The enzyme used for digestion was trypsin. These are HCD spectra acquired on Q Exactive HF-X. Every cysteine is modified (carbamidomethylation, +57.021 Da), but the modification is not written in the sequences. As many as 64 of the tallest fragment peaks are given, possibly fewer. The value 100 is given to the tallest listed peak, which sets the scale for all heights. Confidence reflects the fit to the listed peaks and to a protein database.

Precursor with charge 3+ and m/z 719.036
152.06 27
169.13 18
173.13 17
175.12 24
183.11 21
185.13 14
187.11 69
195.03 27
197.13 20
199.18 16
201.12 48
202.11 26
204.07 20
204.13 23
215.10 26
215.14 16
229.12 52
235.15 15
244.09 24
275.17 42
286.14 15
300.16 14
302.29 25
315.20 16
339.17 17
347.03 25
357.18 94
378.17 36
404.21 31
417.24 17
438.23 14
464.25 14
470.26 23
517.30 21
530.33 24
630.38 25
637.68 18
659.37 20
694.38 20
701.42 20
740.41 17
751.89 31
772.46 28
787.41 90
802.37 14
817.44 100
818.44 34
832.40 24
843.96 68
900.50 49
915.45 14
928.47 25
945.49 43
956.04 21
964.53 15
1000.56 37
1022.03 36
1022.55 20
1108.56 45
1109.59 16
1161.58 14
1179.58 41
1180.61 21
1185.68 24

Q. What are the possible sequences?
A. DVYVEGVTLAYQGTELLER
Estimated confidence: 0.99

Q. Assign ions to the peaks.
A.
mz,ion
175.12,y1
187.11,a2
215.10,b2
378.17,b3
417.24,y3
464.25,y8-H2O++
530.33,y4
659.37,y5
817.44,y7
928.47,y8-NH3
945.49,y8
1108.56,y9
1161.58,y10-H2O
1179.58,y10
Looks chimeric with: LDQLIADMAGKDIAALIEAGK [z=3] - y2 204.13, b2 229.12, y3 275.17, b3 357.18, y4 404.21, b4 470.26, y6 630.38, y7 701.42, y8 772.46, y10 1000.56, y12 1185.68